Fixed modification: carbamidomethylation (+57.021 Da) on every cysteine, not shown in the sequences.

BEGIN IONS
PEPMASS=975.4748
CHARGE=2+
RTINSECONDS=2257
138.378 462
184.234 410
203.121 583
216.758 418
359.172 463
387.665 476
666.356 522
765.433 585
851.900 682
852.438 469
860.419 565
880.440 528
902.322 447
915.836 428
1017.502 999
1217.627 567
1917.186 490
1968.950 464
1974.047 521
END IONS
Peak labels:
y8	1017.50
y15-NH3++	851.90
y6	765.43
a2	203.12
y10	1217.63
y15++	860.42
y7	880.44
y5	666.36
b3	359.17
Candidate peptides:
#1 MVQSDTASIHDVTVQYR (high, 90%)
Mods: none | Calculated monoisotopic mass: 1948.9313 Da | Mass error: +1.9 ppm | Bond coverage: 7 of 16 | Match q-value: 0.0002 | From protein: Nephrocystin 3-like N-terminal domain-containing protein (ASPBRDRAFT_211648, A0A1L9U3L0) | Residues whose order the peaks leave open: M1-V2, S4-A7, S8-I9, T13-R17

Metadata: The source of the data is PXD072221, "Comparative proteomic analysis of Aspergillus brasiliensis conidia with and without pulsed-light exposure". The specimen is from Aspergillus brasiliensis CBS 101740. Conditions of this sample: strain: CBS 101740; material: conidia; treatment: pulsed light; dose: 1.24 J/cm2. enzyme=trypsin. Instrument = Q Exactive HF.